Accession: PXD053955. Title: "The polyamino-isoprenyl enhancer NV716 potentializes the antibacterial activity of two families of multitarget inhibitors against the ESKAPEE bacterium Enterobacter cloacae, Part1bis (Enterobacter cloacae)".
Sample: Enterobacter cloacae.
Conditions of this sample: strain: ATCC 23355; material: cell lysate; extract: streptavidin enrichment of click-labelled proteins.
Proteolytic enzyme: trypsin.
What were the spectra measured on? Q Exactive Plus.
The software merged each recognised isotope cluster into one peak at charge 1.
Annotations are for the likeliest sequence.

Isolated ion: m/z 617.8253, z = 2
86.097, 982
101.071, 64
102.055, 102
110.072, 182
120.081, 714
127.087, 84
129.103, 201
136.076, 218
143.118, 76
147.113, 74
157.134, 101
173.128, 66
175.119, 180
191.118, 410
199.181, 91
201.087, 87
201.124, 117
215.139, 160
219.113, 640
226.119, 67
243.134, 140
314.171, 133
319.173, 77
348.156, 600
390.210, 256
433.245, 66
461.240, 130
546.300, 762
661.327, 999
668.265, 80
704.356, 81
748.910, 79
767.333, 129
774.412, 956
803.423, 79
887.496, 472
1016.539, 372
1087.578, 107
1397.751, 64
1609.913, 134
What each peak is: 175.12 y1 +R | 319.17 y3 +SG | 390.21 y4 +A | 546.30 y6 +GV | 661.33 y7 +D | 774.41 y8 +L | 887.50 y9 +L | 1016.54 y10 +E | 1087.58 y11 +A | 219.11 b2 +FA | 348.16 b3 +E | 461.24 b4 +L | 191.12 a2 | 433.25 a4 | 201.09 int AE | 215.14 int EL-CO | 243.13 int EL | 314.17 int AEL | 86.10 imm L/I | 102.06 imm E | 120.08 imm F
Top hit: FAELLDGVASGR
Probability correct: 99%
PTMs: none | Molecular formula: C54H87N15O18 | Bond coverage: 9 of 11 | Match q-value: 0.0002 | Measured neutral mass: 1233.636 Da